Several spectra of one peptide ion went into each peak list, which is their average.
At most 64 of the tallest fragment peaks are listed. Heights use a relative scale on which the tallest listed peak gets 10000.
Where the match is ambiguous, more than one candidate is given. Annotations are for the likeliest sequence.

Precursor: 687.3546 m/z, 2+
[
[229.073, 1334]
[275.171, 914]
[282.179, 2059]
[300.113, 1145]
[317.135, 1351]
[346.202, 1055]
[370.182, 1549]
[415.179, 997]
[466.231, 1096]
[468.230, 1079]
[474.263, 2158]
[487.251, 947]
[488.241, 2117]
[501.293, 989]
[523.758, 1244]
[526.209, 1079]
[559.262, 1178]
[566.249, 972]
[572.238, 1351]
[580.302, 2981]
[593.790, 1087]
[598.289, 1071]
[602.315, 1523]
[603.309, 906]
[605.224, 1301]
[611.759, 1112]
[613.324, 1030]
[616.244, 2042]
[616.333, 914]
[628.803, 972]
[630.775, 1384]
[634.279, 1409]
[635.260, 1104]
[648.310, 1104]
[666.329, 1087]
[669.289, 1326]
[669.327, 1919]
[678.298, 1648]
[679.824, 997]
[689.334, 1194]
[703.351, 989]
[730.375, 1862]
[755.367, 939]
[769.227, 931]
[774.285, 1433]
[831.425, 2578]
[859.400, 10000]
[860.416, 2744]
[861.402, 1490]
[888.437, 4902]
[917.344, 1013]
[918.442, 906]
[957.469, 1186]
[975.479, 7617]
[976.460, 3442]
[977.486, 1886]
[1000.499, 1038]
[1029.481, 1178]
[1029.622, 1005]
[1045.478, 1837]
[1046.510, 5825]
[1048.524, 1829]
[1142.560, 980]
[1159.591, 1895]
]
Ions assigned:
y2 +QK 275.171
y3 +A 346.202
y4 +Q 474.263
y5 +Q 602.315
y6 +Q 730.375
y7 +T 831.425
y8 +G 888.437
y9 +S 975.479
y9^2 488.241
y10 +A 1046.510
y10^2 523.758
y11 +I 1159.591
y11^2 580.302
y9-H2O 957.469
y10-NH3 1029.481
y11-NH3 1142.560
y12-H2O^2 628.803
b5-H2O 468.230
y5 iso1 603.309
What it could be: {"VDIASGTQQQAQK": "99%"}
Modifications: none
Elemental formula: C56H96N18O22
Monoisotopic mass: 1372.6947 Da
Intensity explained: 38%
Stretches of unproven order: V1-D2, Q12-K13

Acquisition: The material is from Zea mays. Fragmentation was carried out by CID.